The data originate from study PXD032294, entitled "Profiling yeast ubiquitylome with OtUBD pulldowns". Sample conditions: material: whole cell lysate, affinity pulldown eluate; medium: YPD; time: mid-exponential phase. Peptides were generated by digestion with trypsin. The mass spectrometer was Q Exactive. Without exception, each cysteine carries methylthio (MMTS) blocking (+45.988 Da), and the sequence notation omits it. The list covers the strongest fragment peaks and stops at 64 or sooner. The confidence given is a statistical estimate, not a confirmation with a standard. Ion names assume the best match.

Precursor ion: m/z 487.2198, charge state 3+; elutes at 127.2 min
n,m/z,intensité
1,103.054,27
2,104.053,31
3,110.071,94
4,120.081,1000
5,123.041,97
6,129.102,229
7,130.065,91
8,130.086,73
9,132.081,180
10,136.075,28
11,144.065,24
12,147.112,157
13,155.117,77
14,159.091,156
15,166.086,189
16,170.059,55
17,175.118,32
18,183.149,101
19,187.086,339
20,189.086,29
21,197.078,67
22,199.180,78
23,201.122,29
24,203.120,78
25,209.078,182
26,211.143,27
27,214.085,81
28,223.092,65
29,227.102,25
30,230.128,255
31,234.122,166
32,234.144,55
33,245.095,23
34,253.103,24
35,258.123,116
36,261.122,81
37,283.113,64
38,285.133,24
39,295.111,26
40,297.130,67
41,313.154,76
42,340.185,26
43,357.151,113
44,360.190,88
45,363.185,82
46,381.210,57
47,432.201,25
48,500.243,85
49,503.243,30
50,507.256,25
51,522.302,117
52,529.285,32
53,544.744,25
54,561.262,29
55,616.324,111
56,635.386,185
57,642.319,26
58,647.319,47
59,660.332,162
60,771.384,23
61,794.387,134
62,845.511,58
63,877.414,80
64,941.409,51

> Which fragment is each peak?
104.053 = Imm-M, 110.071 = Imm-H, 120.081 = Imm-F, 129.102 = y1-18, 130.065 = y2-17^2, 130.086 = y1-17, 147.112 = y1, 159.091 = Imm-W, 230.128 = a2, 258.123 = b2, 363.185 = y3, 432.201 = int FFH, 500.243 = y4, 544.744 = y8^2, 647.319 = y5, 794.387 = y6, 877.414 = y7-64, 941.409 = y7

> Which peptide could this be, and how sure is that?
  AWNFM(+15.99)FFHSEK (confidence 0.98)

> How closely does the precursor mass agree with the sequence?
-1.0 ppm, based on a calculated m/z of 487.2203.

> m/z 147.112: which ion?
You are looking at y1 at m/z 147.112, which corresponds to the last residue (K), charge 1+.

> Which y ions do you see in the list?
y1, y3, y4, y5, y6, y7 and y8.

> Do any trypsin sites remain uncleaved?
Missed sites: 0.